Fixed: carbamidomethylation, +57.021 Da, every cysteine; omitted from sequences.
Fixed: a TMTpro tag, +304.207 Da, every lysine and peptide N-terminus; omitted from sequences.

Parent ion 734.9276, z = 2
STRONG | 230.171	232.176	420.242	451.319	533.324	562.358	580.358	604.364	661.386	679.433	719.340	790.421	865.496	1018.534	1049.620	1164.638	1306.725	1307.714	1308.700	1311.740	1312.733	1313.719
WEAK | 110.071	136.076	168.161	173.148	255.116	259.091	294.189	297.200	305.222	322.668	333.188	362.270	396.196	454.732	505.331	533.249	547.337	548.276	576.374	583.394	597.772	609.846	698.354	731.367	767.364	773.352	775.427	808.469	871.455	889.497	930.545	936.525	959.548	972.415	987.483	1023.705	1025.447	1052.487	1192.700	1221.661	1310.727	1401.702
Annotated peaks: 451.32 = y1 +K, 580.36 = y2 +E, 679.43 = y3 +V, 808.47 = y4 +E, 865.50 = y5 +G, 936.53 = y6 +A, 1049.62 = y7 +L, 420.24 = b1 +D, 533.32 = b2 +L, 604.36 = b3 +A, 661.39 = b4 +G, 790.42 = b5 +E, 889.50 = b6 +V, 1018.53 = b7 +E, 562.36 = y2-H2O, 505.33 = a2, 576.37 = a3
Candidate: DLAGEVEK 99%
Modifications: only the fixed ones
Calculated monoisotopic mass: 1467.8430 Da
Mass error: -1.6 ppm
Matched intensity: 45%
Protein match: AP-1 complex subunit gamma-1 (AP1G1, O43747)
Position in protein: 137-144
Protein's organism: Homo sapiens
Measured neutral mass: 1467.841 Da

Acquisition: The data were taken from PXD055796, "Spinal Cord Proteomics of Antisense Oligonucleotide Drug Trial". organism=Homo sapiens. Recorded for this sample: run type: fraction series; material: spinal cord tissue; extract: high-pH reversed-phase peptide fraction; fraction: 58. Digested with trypsin. Instrument used: Orbitrap Astral. Fragmentation used: HCD.